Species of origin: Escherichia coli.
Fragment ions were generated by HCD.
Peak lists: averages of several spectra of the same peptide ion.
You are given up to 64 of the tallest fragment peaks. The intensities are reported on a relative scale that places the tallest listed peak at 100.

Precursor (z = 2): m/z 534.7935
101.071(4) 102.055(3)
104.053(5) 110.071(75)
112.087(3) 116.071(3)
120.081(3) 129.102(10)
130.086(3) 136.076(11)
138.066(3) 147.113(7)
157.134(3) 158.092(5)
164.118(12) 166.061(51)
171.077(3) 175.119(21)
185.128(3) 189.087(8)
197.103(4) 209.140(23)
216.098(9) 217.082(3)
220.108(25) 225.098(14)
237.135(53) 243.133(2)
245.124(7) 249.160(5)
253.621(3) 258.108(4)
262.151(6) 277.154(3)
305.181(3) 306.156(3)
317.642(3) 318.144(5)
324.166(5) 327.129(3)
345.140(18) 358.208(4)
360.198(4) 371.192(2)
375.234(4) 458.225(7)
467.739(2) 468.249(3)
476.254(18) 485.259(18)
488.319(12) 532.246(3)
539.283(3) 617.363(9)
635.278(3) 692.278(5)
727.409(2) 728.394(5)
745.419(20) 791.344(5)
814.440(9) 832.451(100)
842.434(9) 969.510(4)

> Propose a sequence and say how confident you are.
VHSQELLSR
Estimated confidence: very high

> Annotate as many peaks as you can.
y7 at 832.451, imm H at 110.071, b2 at 237.135, a2 at 209.140, y1 at 175.119, y6 at 745.419, y8++ at 485.259, internal SQE at 345.140, y8-H2O++ at 476.254, internal HS at 225.098, y4 at 488.319, y5 at 617.363, y7-H2O at 814.440, internal SQ at 216.098, internal SQEL at 458.225, y2-NH3 at 245.124, y2 at 262.151, b3 at 324.166, y1-NH3 at 158.092, y6-NH3 at 728.394, y3 at 375.234, imm Q at 101.071, y8 at 969.510, internal HS-CO at 197.103, y3-NH3 at 358.208, internal QE at 258.108, imm E at 102.055, imm R-NH3 at 112.087, b3-H2O at 306.156, internal SQE-H2O at 327.129, internal EL at 243.133, internal QEL at 371.192, y6-H2O at 727.409

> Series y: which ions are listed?
y1, y2, y3, y4, y5, y6, y7 and y8.

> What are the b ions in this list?
b2 and b3.

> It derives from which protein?
Aspartate--ammonia ligase (asnA, P00963), residues 168 to 176.

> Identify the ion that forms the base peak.
m/z 832.451 is due to y7, that is, the last 7 residues (SQELLSR), charge 1+.